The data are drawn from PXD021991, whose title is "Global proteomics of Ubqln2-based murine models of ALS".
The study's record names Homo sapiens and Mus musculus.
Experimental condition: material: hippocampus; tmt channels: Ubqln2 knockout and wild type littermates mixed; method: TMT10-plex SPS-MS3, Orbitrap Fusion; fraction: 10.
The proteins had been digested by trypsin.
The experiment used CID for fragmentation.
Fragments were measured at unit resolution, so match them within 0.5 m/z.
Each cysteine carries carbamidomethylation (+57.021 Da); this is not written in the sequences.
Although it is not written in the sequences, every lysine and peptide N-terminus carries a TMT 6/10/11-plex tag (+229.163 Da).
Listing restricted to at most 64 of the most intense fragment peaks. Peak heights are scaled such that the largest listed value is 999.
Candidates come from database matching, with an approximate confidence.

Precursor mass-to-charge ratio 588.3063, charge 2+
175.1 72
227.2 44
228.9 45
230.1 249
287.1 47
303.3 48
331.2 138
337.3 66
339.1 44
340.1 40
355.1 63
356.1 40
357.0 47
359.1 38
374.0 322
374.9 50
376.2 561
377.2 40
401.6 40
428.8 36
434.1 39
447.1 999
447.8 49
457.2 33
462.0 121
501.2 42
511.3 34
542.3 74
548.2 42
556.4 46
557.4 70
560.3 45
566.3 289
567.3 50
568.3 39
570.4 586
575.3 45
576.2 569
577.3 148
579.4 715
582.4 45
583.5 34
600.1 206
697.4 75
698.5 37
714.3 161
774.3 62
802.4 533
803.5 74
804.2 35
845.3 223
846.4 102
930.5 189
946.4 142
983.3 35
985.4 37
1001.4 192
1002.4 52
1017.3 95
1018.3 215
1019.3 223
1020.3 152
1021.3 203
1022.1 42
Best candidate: TMNPEQAR
Confidence: 99%
Modifications: only the fixed ones
Calculated monoisotopic mass: 1174.5967 Da
Precursor mass error: +1.1 ppm
Explained intensity: 45%
Bond coverage: 6 of 7
Neutral mass: 1174.598 Da
Assigned peaks: 579.4 parent-H2O++; 576.2 b3+; 802.4 b5+; 374.0 y3+; 845.3 y7+; 600.1 y5+; 1001.4 b7+; 930.5 b6+; 714.3 y6+; 577.3 b3+ isotope; 331.2 b1+; 462.0 b2+; 846.4 y7+ isotope; 803.5 b5+ isotope; 175.1 y1+; 774.3 a5+; 1002.4 b7+ isotope; 374.9 y3+ isotope; 303.3 a1+; 357.0 y3-NH3+; 548.2 a3+; 434.1 a2+; 983.3 b7-H2O+